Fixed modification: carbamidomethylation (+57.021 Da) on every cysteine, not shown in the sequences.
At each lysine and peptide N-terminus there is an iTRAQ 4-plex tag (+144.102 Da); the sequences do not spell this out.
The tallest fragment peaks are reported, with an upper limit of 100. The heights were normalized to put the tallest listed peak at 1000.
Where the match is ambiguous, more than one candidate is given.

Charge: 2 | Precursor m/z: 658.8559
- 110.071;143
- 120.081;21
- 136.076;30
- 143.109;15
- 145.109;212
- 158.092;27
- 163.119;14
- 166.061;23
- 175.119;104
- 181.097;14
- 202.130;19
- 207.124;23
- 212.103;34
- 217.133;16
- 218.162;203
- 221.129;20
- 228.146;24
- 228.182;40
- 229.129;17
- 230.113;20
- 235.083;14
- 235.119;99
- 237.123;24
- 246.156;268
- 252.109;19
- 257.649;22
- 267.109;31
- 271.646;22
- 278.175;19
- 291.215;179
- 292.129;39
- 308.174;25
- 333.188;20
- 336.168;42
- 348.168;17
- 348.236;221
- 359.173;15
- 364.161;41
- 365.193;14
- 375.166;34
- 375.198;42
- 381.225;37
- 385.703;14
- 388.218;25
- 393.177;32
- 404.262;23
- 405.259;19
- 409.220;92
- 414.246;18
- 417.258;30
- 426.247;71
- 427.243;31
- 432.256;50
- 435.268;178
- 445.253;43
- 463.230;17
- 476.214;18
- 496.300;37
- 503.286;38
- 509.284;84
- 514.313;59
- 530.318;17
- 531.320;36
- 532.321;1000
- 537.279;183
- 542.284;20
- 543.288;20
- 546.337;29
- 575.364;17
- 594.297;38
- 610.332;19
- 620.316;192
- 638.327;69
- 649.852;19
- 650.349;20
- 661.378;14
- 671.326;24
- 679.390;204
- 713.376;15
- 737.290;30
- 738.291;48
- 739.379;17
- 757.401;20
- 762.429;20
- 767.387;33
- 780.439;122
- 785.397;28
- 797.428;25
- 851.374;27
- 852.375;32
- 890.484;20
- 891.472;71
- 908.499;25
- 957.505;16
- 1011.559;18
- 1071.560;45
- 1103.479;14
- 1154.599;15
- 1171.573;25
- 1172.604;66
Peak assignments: 291.215 (y1) | 348.236 (y2) | 435.268 (y3) | 532.321 (y4) | 679.390 (y5) | 780.439 (y6) | 908.499 (y7) | 1071.560 (y8) | 246.156 (b1) | 409.220 (b2) | 537.279 (b3) | 638.327 (b4) | 785.397 (b5) | 417.258 (y3-H2O) | 514.313 (y4-H2O) | 661.378 (y5-H2O) | 762.429 (y6-H2O) | 890.484 (y7-H2O) | 891.472 (y7-NH3) | 620.316 (b4-H2O) | 767.387 (b5-H2O) | 218.162 (a1) | 381.225 (a2) | 509.284 (a3) | 610.332 (a4) | 757.401 (a5) | 649.852 (precursor-H2O++) | 650.349 (precursor-NH3++) | 212.103 (internal QT-H2O) | 230.113 (internal QT) | 292.129 (internal YQ) | 375.166 (internal YQT-H2O) | 393.177 (internal YQT) | 120.081 (immonium F) | 136.076 (immonium Y) | 145.109 (whole tag)
Putative peptide: TYQTFPSGK
Certainty: 0.99
Calculated mass: 1315.7016 Da; Bond coverage: 8 of 8; Species: Mus musculus; Neutral mass: 1315.697 Da; Order not shown by the fragments: none

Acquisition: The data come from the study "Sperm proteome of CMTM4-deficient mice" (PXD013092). The sample was sourced from Mus musculus. Conditions of this sample: material: sperm; itraq mix: Cmtm4 knockout and wild type. Digested with trypsin. The mass spectrometer used for acquisition was Q Exactive.